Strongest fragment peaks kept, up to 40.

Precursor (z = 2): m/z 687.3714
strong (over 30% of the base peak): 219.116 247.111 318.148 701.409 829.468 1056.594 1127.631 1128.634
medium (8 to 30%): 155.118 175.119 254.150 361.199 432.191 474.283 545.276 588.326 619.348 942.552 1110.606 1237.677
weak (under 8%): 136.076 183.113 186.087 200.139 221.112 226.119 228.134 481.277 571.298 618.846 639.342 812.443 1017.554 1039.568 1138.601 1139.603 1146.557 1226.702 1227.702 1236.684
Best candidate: M[Oxidation]VANLQLNLWR
Reliability: 99%
Precursor mass error: -0.2 ppm
Intensity explained: 86%
Bond coverage: 10 of 10
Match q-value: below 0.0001
Neutral mass: 1372.728 Da
Annotated peaks:
- y1 +R, 175.119
- y2 +W, 361.199
- y3 +L, 474.283
- y4 +N, 588.326
- y5 +L, 701.409
- y6 +Q, 829.468
- y7 +L, 942.552
- y8 +N, 1056.594
- y9 +A, 1127.631
- y10 +V, 1226.702
- b2 +M[Oxidation]V, 247.111
- b3 +A, 318.148
- b4 +N, 432.191
- b5 +L, 545.276
- y4-NH3, 571.298
- y6-NH3, 812.443
- y8-NH3, 1039.568
- y9-NH3, 1110.606
- b2-CH4SO, 183.113
- b3-CH4SO, 254.150
- b5-CH4SO, 481.277
- a2, 219.116
- internal AN, 186.087
- internal NL-CO, 200.139
- internal NL, 228.134
- y9 13C, 1128.634
- y10 13C, 1227.702

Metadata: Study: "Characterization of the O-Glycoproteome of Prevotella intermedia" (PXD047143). This sample is of Prevotella intermedia ATCC 25611 = DSM 20706 origin. The sample: strain: ATCC 25611. The enzyme used for digestion was trypsin. Source instrument: Orbitrap Fusion Lumos.